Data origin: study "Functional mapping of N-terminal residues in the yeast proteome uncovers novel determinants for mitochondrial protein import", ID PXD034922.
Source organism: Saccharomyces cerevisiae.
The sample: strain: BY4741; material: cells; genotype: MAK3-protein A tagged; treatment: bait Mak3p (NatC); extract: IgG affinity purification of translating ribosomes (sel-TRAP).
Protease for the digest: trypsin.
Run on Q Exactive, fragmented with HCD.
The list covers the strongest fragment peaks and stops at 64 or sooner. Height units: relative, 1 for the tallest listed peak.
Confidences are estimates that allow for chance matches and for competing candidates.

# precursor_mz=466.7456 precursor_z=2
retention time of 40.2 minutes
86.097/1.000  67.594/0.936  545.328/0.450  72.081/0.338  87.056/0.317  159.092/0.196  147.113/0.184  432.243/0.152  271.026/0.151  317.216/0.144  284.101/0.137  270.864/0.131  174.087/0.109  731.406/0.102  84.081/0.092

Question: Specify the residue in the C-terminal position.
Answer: K = lysine.

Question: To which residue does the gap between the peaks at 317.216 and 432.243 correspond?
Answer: The gap is 115.027, which matches aspartate (D), residue mass 115.027.

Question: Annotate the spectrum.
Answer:
147.11  y1 +K
317.22  y3 +GI
432.24  y4 +D
545.33  y5 +I
731.41  y6 +W
87.06  a1
174.09  a2
84.08  imm. K-17
86.10  imm. L/I
159.09  imm. W

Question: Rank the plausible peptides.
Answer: NSWIDGIK, probability 99%

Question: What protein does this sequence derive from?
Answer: Trafficking protein particle complex II-specific subunit 120 (TRS120, Q04183), residues 1046 to 1053.

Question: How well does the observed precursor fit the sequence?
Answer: That is an error of +0.3 ppm, since the calculated m/z is 466.7454.

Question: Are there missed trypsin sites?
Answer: Count: 0.

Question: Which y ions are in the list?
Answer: y1, y3, y4, y5 and y6.